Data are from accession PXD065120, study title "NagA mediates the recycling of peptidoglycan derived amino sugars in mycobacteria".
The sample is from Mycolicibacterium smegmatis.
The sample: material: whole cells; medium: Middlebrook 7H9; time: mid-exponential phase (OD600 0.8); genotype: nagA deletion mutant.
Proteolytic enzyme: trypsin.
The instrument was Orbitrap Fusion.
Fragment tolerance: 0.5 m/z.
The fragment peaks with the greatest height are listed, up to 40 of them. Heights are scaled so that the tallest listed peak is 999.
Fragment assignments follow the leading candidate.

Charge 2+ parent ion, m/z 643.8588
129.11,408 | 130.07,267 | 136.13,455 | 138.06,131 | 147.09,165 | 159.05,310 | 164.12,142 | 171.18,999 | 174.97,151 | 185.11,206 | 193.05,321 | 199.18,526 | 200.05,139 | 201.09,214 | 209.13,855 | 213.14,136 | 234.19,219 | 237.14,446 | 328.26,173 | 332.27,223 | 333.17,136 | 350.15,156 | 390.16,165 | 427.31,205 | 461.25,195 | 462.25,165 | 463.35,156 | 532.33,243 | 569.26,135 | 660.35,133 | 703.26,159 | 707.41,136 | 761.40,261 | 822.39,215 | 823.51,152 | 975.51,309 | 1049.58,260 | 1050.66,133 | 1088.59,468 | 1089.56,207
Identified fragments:
147.09 y1 +K
333.17 y2 +W
390.16 y3 +G
461.25 y4 +A
532.33 y5 +A
660.35 y6 +Q
761.40 y7 +T
975.51 y9 +DV
1088.59 y10 +L
199.18 b2 +VV
427.31 b4 +LD
129.11 y1-H2O
171.18 a2
159.05 imm(W)
1089.56 y10 M+1
Best candidate: VVLDVTQAAGWK
ID confidence: almost certain, 99%
Modifications: none
Molecular formula: C59H95N15O17
Precursor error: +0.0 ppm
Intensity explained: 45%
Bond coverage: 10 of 11
From protein: Aminotransferase class V (MSMEI_0952, I7FXD8)
Residues: 166-177
Species: Mycolicibacterium smegmatis
Neutral mass: 1285.703 Da